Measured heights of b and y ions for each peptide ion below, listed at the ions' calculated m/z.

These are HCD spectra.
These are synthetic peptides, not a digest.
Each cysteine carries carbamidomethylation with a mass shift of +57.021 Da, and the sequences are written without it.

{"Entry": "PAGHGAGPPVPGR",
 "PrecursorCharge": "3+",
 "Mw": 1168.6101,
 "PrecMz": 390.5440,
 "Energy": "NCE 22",
 "peaks": [[165.1002, 0.16, "y3++"], [175.1190, 0.07, "y1"], [246.1217, 0.11, "b6++"], [274.6324, 0.31, "b7++"], [311.6872, 0.46, "y6++"], [323.1588, 0.65, "b8++"], [329.1932, 1.00, "y3"], [340.1979, 0.06, "y7++"], [363.1775, 0.05, "b4"], [371.6852, 0.57, "b9++"], [421.2194, 0.18, "b10++"], [428.2616, 0.09, "y4"], [491.2361, 0.12, "b6"], [501.2674, 0.08, "y11++"], [525.3143, 0.89, "y5"], [536.7859, 0.09, "y12++"], [548.2576, 0.47, "b7"], [622.3671, 0.09, "y6"], [645.3104, 0.07, "b8"], [679.3886, 0.04, "y7"], [841.4315, 0.05, "b10"]]}

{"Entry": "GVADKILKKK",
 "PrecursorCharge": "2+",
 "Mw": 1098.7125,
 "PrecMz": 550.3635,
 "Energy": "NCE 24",
 "peaks": [[147.1128, 0.82, "y1"], [157.0972, 0.33, "b2"], [275.2078, 0.41, "y2"], [343.1612, 0.35, "b4"], [403.3027, 0.13, "y3"], [472.3186, 0.86, "y8++"], [477.3108, 1.00, "b9++"], [516.3868, 0.16, "y4"], [584.3402, 0.25, "b6"], [629.4709, 0.31, "y5"], [697.4243, 0.50, "b7"], [757.5658, 0.39, "y6"], [825.5193, 0.42, "b8"], [872.5928, 0.21, "y7"], [943.6299, 0.45, "y8"], [953.6143, 0.81, "b9"]]}

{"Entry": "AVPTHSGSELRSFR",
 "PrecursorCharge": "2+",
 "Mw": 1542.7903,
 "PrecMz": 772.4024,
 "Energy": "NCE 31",
 "peaks": [[171.1128, 0.04, "b2"], [175.1190, 0.09, "y1"], [409.2194, 0.04, "y3"], [506.2722, 0.02, "b5"], [519.7700, 0.02, "y9++"], [588.2994, 0.09, "y10++"], [593.3042, 0.01, "b6"], [687.3497, 1.00, "y12++"], [736.8839, 0.03, "y13++"], [866.4003, 0.02, "b9"], [951.5007, 0.03, "y8"], [1038.5327, 0.05, "y9"], [1135.5854, 0.01, "b11"], [1276.6393, 0.02, "y11"], [1369.6859, 0.04, "b13"], [1373.6920, 0.04, "y12"]]}

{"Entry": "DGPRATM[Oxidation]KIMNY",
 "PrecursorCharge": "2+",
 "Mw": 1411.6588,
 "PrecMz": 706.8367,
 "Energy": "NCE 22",
 "peaks": [[182.0812, 0.03, "y1"], [296.1241, 0.04, "y2"], [427.1646, 0.03, "y3"], [493.7580, 0.03, "b9++"], [540.2487, 0.01, "y4"], [559.2783, 0.12, "b10++"], [616.2997, 0.12, "b11++"], [620.8125, 0.02, "y10++"], [649.3232, 1.00, "y11++"], [745.3298, 0.03, "b7"], [986.5088, 0.05, "b9"], [1117.5493, 0.02, "b10"]]}